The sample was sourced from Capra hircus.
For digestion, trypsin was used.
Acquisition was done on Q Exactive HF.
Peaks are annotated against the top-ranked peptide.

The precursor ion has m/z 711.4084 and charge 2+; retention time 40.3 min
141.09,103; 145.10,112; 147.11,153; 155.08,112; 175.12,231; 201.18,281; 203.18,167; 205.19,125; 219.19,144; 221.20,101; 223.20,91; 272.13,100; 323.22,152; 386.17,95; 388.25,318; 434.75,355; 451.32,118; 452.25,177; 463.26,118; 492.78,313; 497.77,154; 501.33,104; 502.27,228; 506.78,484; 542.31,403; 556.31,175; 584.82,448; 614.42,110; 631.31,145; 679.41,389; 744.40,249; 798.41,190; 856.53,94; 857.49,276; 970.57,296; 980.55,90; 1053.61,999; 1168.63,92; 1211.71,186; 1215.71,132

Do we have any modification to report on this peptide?
Yes, it has an iTRAQ 8-plex tag on the N-terminus and oxidation on M1.

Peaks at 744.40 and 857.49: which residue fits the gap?
The match is leucine or isoleucine (L/I): gap 113.09, residue mass 113.08.

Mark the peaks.
175.12 (y1+); 502.27 (y4+); 631.31 (y5+); 744.40 (y6+); 857.49 (y7+); 970.57 (y8+); 452.25 (b1+); 272.13 (y2-NH3+); 386.17 (y3-NH3+); 501.33 (b2-CH4SO+); 614.42 (b3-CH4SO+); 679.41 (prec-CH4SO++)

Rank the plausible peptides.
1) [+304.2054]-M[+15.9949]ILLEVNNR | 99%

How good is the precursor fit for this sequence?
Error in ppm: +0.5 (calculated m/z 711.4080).

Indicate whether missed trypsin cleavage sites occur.
None present.